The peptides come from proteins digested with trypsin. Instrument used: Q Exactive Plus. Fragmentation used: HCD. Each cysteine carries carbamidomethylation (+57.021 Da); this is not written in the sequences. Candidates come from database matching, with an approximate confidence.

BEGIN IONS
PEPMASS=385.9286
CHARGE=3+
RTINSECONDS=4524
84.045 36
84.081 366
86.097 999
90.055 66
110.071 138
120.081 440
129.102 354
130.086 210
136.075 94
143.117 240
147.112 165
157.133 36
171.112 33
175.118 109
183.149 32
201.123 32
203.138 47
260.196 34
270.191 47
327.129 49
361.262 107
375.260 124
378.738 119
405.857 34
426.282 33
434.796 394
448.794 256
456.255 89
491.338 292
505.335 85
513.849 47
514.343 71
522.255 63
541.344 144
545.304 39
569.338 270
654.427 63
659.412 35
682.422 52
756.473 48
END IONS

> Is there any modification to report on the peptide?
No, none.

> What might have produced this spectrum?
* RIIRPIFLK	secure, 99%

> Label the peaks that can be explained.
147.112 → y1+
260.196 → y2+
270.191 → b2+
375.260 → b6++
448.794 → b7++
505.335 → b8++
129.102 → y1-H2O+
130.086 → y1-NH3+
756.473 → y6-NH3+
378.738 → y6-NH3++
84.081 → imm(K-NH3)
86.097 → imm(L/I)
120.081 → imm(F)

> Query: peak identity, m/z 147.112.
That's y1+ at m/z 147.112, in other words the last residue (K), charge 1+.